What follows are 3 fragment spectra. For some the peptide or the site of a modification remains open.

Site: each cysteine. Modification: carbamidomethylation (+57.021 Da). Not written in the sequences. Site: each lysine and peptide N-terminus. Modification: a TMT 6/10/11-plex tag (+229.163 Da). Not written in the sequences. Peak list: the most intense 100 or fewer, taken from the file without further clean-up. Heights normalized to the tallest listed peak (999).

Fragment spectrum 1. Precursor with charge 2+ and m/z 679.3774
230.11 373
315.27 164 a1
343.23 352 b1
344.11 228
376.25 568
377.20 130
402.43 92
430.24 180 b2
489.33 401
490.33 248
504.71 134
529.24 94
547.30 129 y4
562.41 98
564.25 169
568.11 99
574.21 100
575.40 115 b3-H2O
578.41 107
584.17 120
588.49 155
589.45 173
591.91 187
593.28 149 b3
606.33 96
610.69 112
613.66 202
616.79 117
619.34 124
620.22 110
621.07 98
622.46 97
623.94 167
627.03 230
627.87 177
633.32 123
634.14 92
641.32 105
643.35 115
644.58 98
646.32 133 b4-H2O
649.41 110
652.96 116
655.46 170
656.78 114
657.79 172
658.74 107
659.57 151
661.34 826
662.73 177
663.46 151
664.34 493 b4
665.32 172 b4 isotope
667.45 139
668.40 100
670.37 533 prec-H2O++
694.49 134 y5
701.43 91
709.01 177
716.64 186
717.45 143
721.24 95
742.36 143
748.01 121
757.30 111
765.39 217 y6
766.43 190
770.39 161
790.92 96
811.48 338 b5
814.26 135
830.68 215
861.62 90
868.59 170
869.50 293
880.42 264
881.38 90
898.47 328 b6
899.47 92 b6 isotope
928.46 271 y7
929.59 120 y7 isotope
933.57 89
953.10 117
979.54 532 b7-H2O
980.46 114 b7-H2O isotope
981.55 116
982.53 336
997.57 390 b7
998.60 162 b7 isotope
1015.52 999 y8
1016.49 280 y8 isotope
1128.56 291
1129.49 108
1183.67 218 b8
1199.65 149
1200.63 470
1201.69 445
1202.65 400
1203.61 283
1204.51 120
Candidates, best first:
  LSYAFSVWR, probability 99%
Formula: C63[13C]4H97N14[15N]O15; Calculated monoisotopic mass: 1356.7393 Da; Matched intensity: 33%; Order taken from the database: none

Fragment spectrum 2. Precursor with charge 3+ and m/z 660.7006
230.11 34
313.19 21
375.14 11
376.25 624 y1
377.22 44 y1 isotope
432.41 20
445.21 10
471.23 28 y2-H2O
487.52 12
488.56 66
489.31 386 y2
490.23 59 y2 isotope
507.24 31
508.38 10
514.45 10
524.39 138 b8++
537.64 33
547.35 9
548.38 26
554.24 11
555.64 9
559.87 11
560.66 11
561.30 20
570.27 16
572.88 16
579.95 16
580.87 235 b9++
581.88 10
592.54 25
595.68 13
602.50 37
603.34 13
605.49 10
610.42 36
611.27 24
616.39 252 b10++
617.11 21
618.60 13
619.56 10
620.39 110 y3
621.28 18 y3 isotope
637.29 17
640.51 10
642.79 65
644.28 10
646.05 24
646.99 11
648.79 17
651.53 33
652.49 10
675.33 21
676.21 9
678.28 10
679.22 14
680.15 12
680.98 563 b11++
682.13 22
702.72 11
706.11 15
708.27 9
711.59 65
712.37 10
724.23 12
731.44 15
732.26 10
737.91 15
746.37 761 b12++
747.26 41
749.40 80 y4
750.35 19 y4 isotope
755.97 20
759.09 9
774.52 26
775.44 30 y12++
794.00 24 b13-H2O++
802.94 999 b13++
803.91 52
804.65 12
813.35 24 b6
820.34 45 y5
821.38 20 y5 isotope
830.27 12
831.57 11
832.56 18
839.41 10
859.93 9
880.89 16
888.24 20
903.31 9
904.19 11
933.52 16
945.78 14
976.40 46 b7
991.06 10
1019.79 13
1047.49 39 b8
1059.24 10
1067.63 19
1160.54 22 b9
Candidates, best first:
  SNDPVAYALAEMLK, probability 99%
Formula: C83[13C]8H148N18[15N]2O26S; Calculated monoisotopic mass: 1979.0803 Da; Matched intensity: 76%; Source protein: Tropomodulin-1 (TMOD1, P28289); Protein positions: 236-249; Protein's organism: Homo sapiens; Order taken from the database: S1-N2, D3-A6

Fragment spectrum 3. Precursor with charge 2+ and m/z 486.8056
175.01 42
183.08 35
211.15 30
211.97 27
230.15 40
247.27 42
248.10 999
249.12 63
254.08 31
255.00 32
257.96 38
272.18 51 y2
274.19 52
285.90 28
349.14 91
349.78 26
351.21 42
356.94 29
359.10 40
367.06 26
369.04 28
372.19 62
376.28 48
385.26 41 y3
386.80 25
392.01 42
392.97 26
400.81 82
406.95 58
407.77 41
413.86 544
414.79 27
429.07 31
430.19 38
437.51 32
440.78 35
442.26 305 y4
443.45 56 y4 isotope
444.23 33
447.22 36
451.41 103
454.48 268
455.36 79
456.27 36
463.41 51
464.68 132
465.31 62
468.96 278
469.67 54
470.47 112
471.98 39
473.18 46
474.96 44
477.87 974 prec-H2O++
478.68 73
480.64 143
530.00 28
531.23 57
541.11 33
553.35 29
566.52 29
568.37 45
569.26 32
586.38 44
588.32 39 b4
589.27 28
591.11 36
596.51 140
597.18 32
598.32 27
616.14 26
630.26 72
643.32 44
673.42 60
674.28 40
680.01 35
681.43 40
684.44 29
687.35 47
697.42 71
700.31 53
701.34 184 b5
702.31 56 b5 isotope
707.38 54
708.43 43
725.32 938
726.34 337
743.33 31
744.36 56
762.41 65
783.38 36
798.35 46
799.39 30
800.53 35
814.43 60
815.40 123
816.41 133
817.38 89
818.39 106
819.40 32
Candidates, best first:
  TISGIPR, probability 75%
  SAVTLPR, probability 5%
  other, probability 20%
Different peptides fit this precursor.

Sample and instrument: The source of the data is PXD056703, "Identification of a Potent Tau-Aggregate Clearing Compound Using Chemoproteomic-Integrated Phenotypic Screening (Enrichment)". Taxonomy: Homo sapiens. Experimental condition: strain: SH-SY5Y; material: cell lysate; extract: streptavidin enrichment of probe-labelled proteins. The digesting enzyme was trypsin. MS instrument: Orbitrap Fusion Lumos | fragmentation: CID. The fragment scans are low resolution (about ±0.5 m/z).